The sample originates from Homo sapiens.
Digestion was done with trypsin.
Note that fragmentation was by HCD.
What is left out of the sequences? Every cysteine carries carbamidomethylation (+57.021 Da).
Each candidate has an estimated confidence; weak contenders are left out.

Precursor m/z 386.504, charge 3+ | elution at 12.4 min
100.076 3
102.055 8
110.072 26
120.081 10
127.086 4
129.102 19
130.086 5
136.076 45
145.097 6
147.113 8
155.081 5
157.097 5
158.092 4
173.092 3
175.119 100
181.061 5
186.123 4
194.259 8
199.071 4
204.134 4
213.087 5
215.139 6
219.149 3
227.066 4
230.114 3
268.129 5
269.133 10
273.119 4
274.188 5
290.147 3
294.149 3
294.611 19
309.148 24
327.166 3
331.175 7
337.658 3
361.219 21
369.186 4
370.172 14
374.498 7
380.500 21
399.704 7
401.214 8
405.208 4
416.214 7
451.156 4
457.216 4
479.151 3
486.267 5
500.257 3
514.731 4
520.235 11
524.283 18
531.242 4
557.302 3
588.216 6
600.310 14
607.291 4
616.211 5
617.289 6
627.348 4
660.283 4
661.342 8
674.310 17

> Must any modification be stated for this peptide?
Negative.

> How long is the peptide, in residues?
9 residues long.

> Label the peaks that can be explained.
175.119: y1
274.188: y2
361.219: y3
524.283: y4
661.342: y5
331.175: y5^2
399.704: y6^2
457.216: y7^2
514.731: y8^2
158.092: y1-17
227.066: b2-18
479.151: b4-18
616.211: b5-18
102.055: a1
380.500: parent-18^3
110.072: Imm-H
136.076: Imm-Y

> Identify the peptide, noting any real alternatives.
EDDHHYSVR (confidence 99%)

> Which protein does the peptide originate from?
Pro-epidermal growth factor (EGF, P01133), residues 962 to 970.

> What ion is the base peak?
m/z 175.119 is y1: the last residue (R), charge 1+.

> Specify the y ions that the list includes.
y1, y2, y3, y4, y5, y6, y7 and y8.